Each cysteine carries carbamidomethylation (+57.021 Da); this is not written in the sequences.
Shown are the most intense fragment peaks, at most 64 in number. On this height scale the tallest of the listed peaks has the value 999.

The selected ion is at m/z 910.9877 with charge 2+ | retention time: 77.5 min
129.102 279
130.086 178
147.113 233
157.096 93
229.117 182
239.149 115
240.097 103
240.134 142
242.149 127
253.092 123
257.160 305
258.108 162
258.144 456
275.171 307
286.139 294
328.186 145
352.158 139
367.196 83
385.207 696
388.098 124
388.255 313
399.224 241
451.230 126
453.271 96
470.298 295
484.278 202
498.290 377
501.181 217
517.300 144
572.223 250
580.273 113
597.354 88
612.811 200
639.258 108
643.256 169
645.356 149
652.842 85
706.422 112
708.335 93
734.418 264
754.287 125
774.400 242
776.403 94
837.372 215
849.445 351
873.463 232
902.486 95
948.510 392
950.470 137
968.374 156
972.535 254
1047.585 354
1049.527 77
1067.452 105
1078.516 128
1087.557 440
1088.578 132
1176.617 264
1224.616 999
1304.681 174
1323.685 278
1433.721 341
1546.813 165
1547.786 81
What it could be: {"VGIDLVHDVVEQELQK": "almost certain"}
PTMs: none
Share of listed intensity explained: 80%
Backbone bonds with an ion: 14 of 15
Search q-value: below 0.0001
Source protein: Tektin-1 (Tekt1, Q9DAJ2)
Organism: Mus musculus
Residues the ladder does not order: V1-G2
Ion assignments:
a2	129.102
y1-NH3	130.086
y1	147.113
b2	157.096
ID internal	229.117
EQ-H2O internal	240.097
LQ internal	242.149
HD internal	253.092
y2-H2O	257.160
EQ internal	258.108
y2-NH3	258.144
y2	275.171
GID internal	286.139
DLV internal	328.186
VHD internal	352.158
b4-H2O	367.196
b4	385.207
y3	388.255
GIDL internal	399.224
VHDV internal	451.230
a5	470.298
b5	498.290
y4	517.300
b6	597.354
y10++	612.811
y5	645.356
b12++	652.842
a7	706.422
b7	734.418
y6	774.400
y13++	776.403
b8	849.445
y7	873.463
p-NH3++	902.486
b9	948.510
y8	972.535
b10	1047.585
y9	1087.557
b11	1176.617
y10	1224.616
b12	1304.681
y11	1323.685
b13	1433.721
b14	1546.813

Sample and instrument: The analysed material came from Mus musculus. Digestion protease: trypsin. MS/MS on Q Exactive HF, fragmentation by HCD.